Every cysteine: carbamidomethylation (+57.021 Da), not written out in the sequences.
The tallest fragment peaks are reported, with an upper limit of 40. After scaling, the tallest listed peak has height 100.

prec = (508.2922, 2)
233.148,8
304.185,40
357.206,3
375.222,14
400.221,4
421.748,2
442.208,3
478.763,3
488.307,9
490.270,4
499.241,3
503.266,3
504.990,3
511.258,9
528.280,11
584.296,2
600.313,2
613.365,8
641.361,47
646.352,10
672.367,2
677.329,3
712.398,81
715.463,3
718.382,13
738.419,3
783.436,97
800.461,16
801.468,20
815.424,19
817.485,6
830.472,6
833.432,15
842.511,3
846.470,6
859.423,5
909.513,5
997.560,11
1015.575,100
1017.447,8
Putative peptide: no reliable match

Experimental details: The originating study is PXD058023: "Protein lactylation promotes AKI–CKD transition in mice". The sample is from Mus musculus. Proteins were proteolysed with trypsin. Instrument for these spectra: timsTOF Pro. Fragments with a clear isotope pattern were recalculated as singly charged ions.